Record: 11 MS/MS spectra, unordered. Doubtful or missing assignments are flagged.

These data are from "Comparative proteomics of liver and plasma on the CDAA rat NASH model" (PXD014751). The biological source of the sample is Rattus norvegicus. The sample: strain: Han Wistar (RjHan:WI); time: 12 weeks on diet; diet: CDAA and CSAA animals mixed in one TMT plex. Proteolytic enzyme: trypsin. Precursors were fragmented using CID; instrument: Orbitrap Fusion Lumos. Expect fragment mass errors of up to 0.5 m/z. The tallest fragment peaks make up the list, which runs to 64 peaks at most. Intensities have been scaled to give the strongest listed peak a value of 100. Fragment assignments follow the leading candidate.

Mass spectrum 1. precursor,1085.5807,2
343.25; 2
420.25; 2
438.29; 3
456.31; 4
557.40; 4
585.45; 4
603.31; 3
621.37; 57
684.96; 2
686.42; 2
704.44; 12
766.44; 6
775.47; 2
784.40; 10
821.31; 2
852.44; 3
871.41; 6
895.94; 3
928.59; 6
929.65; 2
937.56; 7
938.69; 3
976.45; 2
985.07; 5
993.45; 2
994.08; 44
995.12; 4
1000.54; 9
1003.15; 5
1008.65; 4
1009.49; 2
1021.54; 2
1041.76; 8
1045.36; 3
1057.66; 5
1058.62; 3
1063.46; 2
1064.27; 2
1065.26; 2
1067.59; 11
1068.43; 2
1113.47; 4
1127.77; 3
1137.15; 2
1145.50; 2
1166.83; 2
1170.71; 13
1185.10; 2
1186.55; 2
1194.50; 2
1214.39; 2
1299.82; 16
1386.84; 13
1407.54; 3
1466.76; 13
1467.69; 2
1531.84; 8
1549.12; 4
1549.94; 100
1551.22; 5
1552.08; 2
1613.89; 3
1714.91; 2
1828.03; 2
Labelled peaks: 621.37 -> y6 | 784.40 -> y7 | 871.41 -> y8 | 1000.54 -> y9 | 1113.47 -> y10 | 1466.76 -> y13 | 1613.89 -> y14 | 1828.03 -> y16 | 343.25 -> b1 | 456.31 -> b2 | 557.40 -> b3 | 704.44 -> b4 | 1057.66 -> b7 | 1170.71 -> b8 | 1299.82 -> b9 | 1386.84 -> b10 | 1549.94 -> b11 | 603.31 -> y6-H2O | 766.44 -> y7-H2O | 438.29 -> b2-H2O | 686.42 -> b4-H2O | 1531.84 -> b11-H2O | 1058.62 -> b7 isotope | 1467.69 -> y13 isotope
Leading candidate: (+229.16)-ILTFPQQLESYPGSTLF - almost certain, 99%
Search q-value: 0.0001
Order taken from the database: P5-Q7, P12-F17

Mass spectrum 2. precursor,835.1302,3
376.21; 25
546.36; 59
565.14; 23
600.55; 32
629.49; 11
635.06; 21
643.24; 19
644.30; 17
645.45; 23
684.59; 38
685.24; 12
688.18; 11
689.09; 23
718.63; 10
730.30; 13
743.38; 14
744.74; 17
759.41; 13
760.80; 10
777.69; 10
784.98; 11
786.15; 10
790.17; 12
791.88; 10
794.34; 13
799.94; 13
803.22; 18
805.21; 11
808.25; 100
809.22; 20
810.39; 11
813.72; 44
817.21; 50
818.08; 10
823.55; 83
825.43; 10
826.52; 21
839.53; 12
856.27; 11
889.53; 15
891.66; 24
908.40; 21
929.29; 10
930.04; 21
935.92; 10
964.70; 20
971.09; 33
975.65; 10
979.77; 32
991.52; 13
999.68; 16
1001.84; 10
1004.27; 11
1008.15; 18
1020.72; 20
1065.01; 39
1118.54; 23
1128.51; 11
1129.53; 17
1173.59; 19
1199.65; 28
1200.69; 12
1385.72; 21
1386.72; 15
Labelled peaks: 376.21 -> y1 | 546.36 -> y3 | 645.45 -> y4 | 889.53 -> y6 | 1118.54 -> y8 | 1128.51 -> b8 | 1199.65 -> b9 | 600.55 -> b9++ | 1385.72 -> b11 | 808.25 -> b13++ | 930.04 -> b15++ | 979.77 -> b16++ | 1008.15 -> b17++ | 1065.01 -> b18++ | 635.06 -> b10-H2O++ | 684.59 -> b11-H2O++ | 1200.69 -> b9 isotope | 1386.72 -> b11 isotope
Leading candidate: (+229.16)-TVLM(+15.99)NPNIASVQTN(+0.98)EVGLK(+229.16) - more likely than not, 65%; alternatively (+229.16)-TVLM(+15.99)N(+0.98)PNIASVQTNEVGLK(+229.16) - less likely, 15%
The peaks do not settle the modification site.

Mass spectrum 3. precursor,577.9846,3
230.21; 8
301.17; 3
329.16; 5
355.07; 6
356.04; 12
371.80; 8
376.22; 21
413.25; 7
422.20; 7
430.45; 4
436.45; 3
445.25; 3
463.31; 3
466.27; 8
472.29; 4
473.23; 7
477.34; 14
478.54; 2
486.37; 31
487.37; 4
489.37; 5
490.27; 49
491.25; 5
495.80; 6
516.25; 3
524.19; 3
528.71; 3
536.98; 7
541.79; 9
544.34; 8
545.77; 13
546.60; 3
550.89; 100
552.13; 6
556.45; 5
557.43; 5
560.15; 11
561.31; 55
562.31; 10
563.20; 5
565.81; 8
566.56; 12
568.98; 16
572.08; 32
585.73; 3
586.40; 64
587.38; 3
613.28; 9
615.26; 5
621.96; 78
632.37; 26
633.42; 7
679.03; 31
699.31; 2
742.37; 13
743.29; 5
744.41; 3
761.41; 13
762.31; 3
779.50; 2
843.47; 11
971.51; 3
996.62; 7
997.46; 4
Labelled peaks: 376.22 -> y1 | 490.27 -> y2 | 561.31 -> y3 | 632.37 -> y4 | 761.41 -> y5 | 445.25 -> y6++ | 495.80 -> y7++ | 560.15 -> y8++ | 329.16 -> b1 | 466.27 -> b2 | 742.37 -> b4 | 843.47 -> b5 | 422.20 -> b5++ | 971.51 -> b6 | 486.37 -> b6++ | 550.89 -> b7++ | 586.40 -> b8++ | 621.96 -> b9++ | 679.03 -> b10++ | 472.29 -> y2-H2O | 473.23 -> y2-NH3 | 477.34 -> b6-H2O++ | 541.79 -> b7-H2O++ | 301.17 -> a1 | 572.08 -> prec-H2O+++ | 491.25 -> y2 isotope | 562.31 -> y3 isotope | 633.42 -> y4 isotope | 743.29 -> b4 isotope | 762.31 -> y5 isotope
Leading candidate: (+229.16)-VHFETQEAANK(+229.16) - almost certain, 99%
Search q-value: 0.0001
Order taken from the database: none

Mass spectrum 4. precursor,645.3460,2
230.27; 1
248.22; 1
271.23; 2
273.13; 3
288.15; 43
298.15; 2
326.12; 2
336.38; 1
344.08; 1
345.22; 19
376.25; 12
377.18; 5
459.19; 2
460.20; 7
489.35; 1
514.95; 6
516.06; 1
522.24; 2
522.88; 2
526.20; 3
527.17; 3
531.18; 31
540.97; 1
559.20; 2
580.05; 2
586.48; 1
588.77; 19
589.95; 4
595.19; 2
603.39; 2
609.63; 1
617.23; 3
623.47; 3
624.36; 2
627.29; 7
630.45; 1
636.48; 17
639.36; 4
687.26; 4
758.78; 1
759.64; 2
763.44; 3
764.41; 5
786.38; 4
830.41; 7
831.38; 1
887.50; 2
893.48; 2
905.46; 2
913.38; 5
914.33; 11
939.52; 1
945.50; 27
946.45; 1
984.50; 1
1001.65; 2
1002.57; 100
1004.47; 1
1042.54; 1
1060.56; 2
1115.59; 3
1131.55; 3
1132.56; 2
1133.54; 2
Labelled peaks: 288.15 -> y2 | 603.39 -> y5 | 830.41 -> y7 | 945.50 -> y8 | 345.22 -> b1 | 460.20 -> b2 | 687.26 -> b4 | 786.38 -> b5 | 887.50 -> b6 | 1002.57 -> b7 | 1115.59 -> b8 | 271.23 -> y2-NH3 | 636.48 -> prec-H2O++ | 831.38 -> y7 isotope | 946.45 -> y8 isotope
Leading candidate: (+229.16)-N(+0.98)DQVVTDLR - almost certain, 99%
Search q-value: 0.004
Protein: Argininosuccinate lyase (Asl, P20673)
Residues: 114-122
Order taken from the database: Q3-V4

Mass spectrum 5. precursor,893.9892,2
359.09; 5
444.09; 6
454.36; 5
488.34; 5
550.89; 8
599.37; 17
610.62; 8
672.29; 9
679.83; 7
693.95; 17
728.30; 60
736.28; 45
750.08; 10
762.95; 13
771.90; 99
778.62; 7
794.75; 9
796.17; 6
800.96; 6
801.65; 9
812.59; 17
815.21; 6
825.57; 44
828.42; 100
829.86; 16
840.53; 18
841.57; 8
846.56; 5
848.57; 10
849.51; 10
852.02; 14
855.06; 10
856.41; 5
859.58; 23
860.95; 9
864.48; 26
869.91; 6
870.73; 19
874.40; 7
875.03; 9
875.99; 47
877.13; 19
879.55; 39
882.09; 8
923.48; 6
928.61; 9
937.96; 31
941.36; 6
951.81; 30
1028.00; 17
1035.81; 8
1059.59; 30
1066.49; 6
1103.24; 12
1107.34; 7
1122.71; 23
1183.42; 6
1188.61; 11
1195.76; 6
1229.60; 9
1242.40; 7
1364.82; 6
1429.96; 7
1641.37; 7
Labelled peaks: 1059.59 -> y10 | 1188.61 -> y11 | 599.37 -> b4 | 728.30 -> b5 | 825.57 -> b6 | 1195.76 -> b10 | 864.48 -> b7-H2O | 1066.49 -> a9
Leading candidate: (+229.16)-QAGIEPGPDTYLALL - more likely than not, 80%

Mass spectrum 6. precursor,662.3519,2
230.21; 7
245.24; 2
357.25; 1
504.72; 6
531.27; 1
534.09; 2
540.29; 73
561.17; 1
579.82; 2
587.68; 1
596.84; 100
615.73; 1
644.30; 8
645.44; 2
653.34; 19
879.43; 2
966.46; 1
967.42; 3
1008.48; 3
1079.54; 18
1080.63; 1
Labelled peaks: 245.24 -> y2 | 879.43 -> b5 | 1008.48 -> b6 | 1079.54 -> b7 | 653.34 -> prec-H2O++ | 1080.63 -> b7 isotope
Leading candidate: (+229.16)-QTQEYEALL - highly likely, 90%
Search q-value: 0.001
Protein: Keratin, type I cytoskeletal 18 (Krt18, Q5BJY9)
Residues: 352-360
Order taken from the database: Q1-Y5

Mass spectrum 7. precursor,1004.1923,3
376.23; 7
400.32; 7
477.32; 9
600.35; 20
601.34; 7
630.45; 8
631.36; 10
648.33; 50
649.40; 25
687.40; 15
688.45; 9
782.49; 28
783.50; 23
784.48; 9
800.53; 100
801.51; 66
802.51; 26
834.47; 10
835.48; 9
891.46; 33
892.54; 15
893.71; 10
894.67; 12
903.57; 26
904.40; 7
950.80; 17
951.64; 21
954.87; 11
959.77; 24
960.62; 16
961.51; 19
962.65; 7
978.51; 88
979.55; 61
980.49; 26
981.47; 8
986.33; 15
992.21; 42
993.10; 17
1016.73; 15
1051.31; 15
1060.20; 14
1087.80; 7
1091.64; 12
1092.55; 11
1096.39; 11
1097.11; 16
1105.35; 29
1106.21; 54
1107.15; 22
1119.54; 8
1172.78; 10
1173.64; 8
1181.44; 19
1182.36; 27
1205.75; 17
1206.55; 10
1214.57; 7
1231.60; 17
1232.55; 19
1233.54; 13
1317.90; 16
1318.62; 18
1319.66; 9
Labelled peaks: 376.23 -> y1 | 477.32 -> y2 | 648.33 -> y4 | 834.47 -> y5 | 891.46 -> y6 | 978.51 -> y7 | 1091.64 -> y8 | 1106.21 -> y20++ | 400.32 -> b2 | 600.35 -> b4 | 687.40 -> b5 | 800.53 -> b6 | 1182.36 -> b22++ | 631.36 -> y4-NH3 | 961.51 -> y7-NH3 | 782.49 -> b6-H2O | 951.64 -> b18-H2O++ | 1318.62 -> b25++ or a12 | 601.34 -> b4 isotope | 649.40 -> y4 isotope | 801.51 -> b6 isotope | 892.54 -> y6 isotope | 962.65 -> y7-NH3 isotope | 979.55 -> y7 isotope
Leading candidate: (+229.16)-VASISLPTSCASAGTQCLISGWGNTK(+229.16) - highly likely, 90%
Protein: Serine protease 1 (PRSS1, P00760)
Residues: 123-148
Order taken from the database: V1-A2, S3-I4, P7-L18, G23-N24

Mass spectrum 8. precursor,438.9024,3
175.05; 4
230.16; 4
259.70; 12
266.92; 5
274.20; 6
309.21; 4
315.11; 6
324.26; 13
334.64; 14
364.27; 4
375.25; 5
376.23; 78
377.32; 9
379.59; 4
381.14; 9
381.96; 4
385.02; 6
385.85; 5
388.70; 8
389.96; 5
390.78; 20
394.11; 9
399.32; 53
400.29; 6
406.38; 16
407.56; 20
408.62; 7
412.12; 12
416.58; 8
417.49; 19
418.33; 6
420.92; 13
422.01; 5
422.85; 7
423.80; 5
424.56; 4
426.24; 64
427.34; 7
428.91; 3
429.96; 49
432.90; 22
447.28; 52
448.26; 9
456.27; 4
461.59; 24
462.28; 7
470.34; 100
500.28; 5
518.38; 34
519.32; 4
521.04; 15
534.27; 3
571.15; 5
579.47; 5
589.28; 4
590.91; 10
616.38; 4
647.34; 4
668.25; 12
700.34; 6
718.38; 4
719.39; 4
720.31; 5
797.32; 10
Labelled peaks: 376.23 -> y1 | 447.28 -> y2 | 518.38 -> y3 | 259.70 -> y3++ | 647.34 -> y4 | 324.26 -> y4++ | 718.38 -> y5 | 668.25 -> b6 | 334.64 -> b6++ | 797.32 -> b7 | 399.32 -> b7++ | 470.34 -> b9++ | 432.90 -> prec-H2O+++ | 377.32 -> y1 isotope | 448.26 -> y2 isotope | 519.32 -> y3 isotope
Leading candidate: NRNDPAEAAK(+229.16) - almost certain, 99%
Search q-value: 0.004
Protein: Major vault protein (Mvp, Q62667)
Residues: 551-560
Order taken from the database: N1-P5

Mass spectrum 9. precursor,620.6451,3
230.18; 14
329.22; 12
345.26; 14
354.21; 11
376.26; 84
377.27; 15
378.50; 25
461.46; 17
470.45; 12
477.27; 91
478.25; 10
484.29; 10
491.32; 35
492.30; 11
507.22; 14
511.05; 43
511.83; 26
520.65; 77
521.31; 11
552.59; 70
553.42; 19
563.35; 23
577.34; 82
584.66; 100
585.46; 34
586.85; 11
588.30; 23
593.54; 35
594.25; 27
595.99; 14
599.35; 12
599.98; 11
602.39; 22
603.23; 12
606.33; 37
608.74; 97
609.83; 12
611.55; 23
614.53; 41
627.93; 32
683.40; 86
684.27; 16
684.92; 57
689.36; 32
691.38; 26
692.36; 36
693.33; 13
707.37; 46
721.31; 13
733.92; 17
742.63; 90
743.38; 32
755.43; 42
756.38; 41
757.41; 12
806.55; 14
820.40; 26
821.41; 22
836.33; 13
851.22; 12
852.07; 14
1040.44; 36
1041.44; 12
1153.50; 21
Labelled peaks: 376.26 -> y1 | 477.27 -> y2 | 606.33 -> y3 | 707.37 -> y4 | 354.21 -> y4++ | 820.40 -> y5 | 484.29 -> y6++ | 721.31 -> b4 | 836.33 -> b5 | 1040.44 -> b7 | 520.65 -> b7++ | 1153.50 -> b8 | 577.34 -> b8++ | 627.93 -> b9++ | 742.63 -> b11++ | 588.30 -> y3-H2O | 733.92 -> b11-H2O++ | 683.40 -> b10-H2O++ or y10-H2O++ | 692.36 -> y10++ or b10++ | 614.53 -> prec-H2O+++ | 377.27 -> y1 isotope | 478.25 -> y2 isotope | 1041.44 -> b7 isotope
Leading candidate: (+229.16)-SC(+57.02)PFDGM(+15.99)ITETK(+229.16) - almost certain, 99%
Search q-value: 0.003
Protein: T-complex protein 1 subunit theta (Cct8, D4ACB8)
Residues: 243-254
Order taken from the database: S1-F4

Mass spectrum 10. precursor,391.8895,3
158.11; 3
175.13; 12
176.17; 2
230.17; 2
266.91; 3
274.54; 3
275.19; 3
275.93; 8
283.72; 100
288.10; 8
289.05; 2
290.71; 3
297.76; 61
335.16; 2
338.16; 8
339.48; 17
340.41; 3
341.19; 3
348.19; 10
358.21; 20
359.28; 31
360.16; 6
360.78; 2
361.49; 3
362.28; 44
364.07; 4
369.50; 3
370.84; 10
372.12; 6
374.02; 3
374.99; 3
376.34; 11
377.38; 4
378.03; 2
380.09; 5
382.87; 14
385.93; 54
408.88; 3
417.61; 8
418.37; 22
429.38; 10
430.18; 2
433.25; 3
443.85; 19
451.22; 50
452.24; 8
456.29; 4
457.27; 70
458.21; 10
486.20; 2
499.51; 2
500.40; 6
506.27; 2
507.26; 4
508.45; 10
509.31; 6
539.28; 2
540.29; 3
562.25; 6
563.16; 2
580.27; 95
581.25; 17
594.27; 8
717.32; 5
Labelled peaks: 175.13 -> y1 | 288.10 -> y2 | 451.22 -> y3 | 580.27 -> y4 | 290.71 -> y4++ | 717.32 -> y5 | 359.28 -> y5++ | 358.21 -> b1 | 457.27 -> b2 | 594.27 -> b3 | 297.76 -> b3++ | 362.28 -> b4++ | 443.85 -> b5++ | 500.40 -> b6++ | 158.11 -> y1-NH3 | 433.25 -> y3-H2O | 385.93 -> prec-H2O+++ | 452.24 -> y3 isotope | 458.21 -> b2 isotope | 581.25 -> y4 isotope
Leading candidate: (+229.16)-QVHEYLR - almost certain, 99%
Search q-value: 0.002
Order taken from the database: none

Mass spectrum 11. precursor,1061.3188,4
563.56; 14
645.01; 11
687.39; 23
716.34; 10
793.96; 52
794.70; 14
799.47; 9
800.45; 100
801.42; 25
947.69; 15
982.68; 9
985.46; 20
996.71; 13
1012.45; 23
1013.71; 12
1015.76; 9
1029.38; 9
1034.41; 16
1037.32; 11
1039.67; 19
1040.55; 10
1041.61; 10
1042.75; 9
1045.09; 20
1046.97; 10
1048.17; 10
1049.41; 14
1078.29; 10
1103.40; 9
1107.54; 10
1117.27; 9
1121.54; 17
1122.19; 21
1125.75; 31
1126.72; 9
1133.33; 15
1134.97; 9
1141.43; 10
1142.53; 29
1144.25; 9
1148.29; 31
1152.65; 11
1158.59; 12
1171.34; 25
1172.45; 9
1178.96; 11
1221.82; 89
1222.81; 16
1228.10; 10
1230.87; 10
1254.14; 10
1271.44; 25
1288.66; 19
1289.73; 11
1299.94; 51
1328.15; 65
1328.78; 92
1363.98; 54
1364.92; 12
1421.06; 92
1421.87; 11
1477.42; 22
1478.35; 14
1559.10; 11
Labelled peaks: 996.71 -> y14++ | 1121.54 -> y16++ | 1171.34 -> y17++ | 1221.82 -> y18++ | 1271.44 -> y19++ | 1299.94 -> y20++ | 1328.15 -> y21++ | 1363.98 -> y22++ | 1421.06 -> y23++ | 1477.42 -> y24++ | 985.46 -> y24+++ | 1559.10 -> y25++ | 1148.29 -> y28+++ | 687.39 -> b4 | 800.45 -> b5 | 1012.45 -> b7 | 1288.66 -> b9 | 793.96 -> b12++ | 1125.75 -> b19++ | 801.42 -> b5 isotope | 1289.73 -> b9 isotope
Leading candidate: (+229.16)-NIMVIPDLYLNAGGVTVSYFEWLK(+229.16)NLNHVSYGR selected as M+1 - almost certain, 98%
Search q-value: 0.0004
Protein: Glutamate dehydrogenase 1, mitochondrial (Glud1, P10860)
Residues: 421-453
Order taken from the database: N1-V4, P6-D7, S18-Y19, F20-R33